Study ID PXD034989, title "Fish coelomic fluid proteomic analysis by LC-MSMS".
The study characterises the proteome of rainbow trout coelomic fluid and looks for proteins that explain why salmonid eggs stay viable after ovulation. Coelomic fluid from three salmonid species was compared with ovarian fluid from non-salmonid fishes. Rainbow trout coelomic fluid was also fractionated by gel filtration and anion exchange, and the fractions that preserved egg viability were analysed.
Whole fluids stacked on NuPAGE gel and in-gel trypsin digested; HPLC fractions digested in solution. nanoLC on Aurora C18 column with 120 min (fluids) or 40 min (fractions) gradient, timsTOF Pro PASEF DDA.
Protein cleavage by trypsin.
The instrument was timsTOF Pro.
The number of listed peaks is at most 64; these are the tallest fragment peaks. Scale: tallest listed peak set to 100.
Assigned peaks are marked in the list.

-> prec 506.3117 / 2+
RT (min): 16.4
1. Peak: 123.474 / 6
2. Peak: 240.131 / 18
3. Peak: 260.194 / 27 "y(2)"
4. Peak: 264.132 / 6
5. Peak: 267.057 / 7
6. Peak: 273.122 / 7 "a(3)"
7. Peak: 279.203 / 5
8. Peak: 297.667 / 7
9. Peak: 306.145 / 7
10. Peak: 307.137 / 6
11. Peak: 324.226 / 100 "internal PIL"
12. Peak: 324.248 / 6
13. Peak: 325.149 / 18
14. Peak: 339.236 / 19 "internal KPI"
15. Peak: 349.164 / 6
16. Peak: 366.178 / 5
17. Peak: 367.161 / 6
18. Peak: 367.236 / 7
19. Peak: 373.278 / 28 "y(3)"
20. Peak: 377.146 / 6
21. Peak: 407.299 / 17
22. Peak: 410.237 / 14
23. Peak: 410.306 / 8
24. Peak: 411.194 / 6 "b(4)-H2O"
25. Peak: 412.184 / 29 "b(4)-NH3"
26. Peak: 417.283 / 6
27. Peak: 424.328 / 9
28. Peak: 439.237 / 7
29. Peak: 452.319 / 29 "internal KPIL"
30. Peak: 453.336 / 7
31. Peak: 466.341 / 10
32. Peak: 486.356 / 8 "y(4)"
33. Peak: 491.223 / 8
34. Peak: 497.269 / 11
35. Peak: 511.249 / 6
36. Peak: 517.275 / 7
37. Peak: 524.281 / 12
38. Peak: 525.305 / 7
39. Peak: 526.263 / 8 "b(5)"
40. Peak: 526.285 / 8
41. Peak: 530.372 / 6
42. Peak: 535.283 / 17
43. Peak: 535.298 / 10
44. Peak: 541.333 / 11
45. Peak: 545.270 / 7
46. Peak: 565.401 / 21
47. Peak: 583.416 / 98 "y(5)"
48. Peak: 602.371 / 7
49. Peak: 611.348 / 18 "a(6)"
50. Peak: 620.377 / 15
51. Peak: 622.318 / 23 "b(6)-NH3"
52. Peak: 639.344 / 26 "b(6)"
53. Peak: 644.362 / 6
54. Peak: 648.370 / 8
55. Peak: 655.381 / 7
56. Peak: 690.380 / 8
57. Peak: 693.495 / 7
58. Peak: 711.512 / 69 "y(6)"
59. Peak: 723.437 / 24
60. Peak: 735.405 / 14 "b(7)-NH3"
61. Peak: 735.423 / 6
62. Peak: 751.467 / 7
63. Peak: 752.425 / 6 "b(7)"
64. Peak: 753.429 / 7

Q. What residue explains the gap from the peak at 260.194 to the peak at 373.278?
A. The gap comes to 113.084. The residue that fits is leucine or isoleucine (L/I), residue mass 113.084.

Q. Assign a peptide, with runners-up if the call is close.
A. NGEKPILLK [0.99]

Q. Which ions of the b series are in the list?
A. b5, b6 and b7.

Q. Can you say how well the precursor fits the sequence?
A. A theoretical m/z of 506.3135 puts the error at -3.5 ppm.

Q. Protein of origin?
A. Complement C3-like (A0A8C1WWL9, Cyprinus carpio), residues 951 to 959; it is shared, with other genes numbering 11.